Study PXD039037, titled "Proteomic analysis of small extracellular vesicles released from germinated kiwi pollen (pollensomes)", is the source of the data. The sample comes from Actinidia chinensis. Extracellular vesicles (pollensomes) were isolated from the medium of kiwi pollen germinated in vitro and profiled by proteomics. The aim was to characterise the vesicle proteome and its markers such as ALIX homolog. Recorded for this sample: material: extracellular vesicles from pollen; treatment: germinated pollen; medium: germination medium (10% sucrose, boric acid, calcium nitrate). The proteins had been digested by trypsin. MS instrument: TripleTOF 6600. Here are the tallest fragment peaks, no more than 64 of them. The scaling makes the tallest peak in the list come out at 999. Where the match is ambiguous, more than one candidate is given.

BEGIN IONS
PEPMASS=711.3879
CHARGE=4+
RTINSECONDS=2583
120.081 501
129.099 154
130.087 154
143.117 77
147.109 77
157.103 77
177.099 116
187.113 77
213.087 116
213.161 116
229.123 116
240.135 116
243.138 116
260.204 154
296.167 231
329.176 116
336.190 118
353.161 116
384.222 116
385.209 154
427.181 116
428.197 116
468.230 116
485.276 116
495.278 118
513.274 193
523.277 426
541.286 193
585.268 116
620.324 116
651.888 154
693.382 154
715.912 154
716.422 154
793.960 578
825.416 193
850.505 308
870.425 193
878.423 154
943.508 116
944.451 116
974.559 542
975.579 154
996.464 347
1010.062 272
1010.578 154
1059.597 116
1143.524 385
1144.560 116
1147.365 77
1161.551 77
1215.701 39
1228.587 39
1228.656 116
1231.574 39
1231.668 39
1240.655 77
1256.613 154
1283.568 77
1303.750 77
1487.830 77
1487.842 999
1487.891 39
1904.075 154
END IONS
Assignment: ELAAQPDVDGFLVGGASLKPEFIDIIK (0.99)
Modified residues: none
Formula: C131H208N30O40
Precursor error: +2.1 ppm
Matched intensity: 53%
Backbone bonds with an ion: 13 of 26
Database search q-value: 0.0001
Taxon: Actinidia chinensis
Interpreted peaks: 974.559 -> y8 | 651.888 -> y11²⁺ +SLK | 715.912 -> y13²⁺ +GA | 1487.842 -> y14 +G | 793.960 -> y15²⁺ +V | 850.505 -> y16²⁺ +L | 1904.075 -> y18 +GF | 1010.062 -> y19²⁺ +D | 1059.597 -> y20²⁺ +V | 243.138 -> b2 +EL | 385.209 -> b4 +AA | 513.274 -> b5 +Q | 996.464 -> b10 | 1143.524 -> b11 +F | 1256.613 -> b12 +L | 130.087 -> y1-NH3 | 213.087 -> internal PD | 213.161 -> internal LV | 384.222 -> internal LAAQ | 427.181 -> internal PDVD | 120.081 -> immonium F